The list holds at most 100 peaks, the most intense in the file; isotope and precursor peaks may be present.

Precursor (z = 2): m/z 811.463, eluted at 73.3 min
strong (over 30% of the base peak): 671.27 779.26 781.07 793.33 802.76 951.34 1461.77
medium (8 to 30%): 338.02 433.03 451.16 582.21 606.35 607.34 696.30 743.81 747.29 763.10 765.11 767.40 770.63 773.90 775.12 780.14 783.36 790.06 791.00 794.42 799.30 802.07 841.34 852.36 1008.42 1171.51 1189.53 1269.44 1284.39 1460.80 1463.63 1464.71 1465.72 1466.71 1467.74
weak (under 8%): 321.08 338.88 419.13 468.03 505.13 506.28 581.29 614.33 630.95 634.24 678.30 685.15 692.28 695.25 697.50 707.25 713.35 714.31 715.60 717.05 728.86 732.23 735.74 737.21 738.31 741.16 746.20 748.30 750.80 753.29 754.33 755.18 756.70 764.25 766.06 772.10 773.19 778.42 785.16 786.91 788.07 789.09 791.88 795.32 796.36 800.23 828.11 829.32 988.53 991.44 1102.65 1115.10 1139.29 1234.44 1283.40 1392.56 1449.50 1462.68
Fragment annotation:
b1+: 433.03
y1+: 451.16
a3+: 606.35
y2+: 614.33
b3+: 634.24
y3+: 671.27
precursor-H2O++: 802.76
y5+: 841.34
b5+: 852.36
b6+: 951.34
y6+: 988.53
b7-NH3+: 991.44
b7+: 1008.42
b8+: 1171.51
y8+: 1189.53
Peptide: [+304.2071]-QSNFAVGYK[+304.2071]
Est. probability: 0.99
Next best: none
Mods: a TMTpro tag on the N-terminus and a TMTpro tag on K9
Calculated monoisotopic mass: 1620.9121 Da
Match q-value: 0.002
Protein's organism: Homo sapiens

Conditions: The sample was sourced from Homo sapiens. The sample: strain: THP-1; material: cells, anti-FLAG immunoprecipitate; treatment: anti-FLAG pull-down; mixed bait: parental, FLAG-KANSL2, FLAG-KANSL3, FLAG-KAT8. Enzyme: trypsin. Instrument: Orbitrap Fusion Lumos; fragmentation: CID. Expect fragment mass errors of up to 0.5 m/z.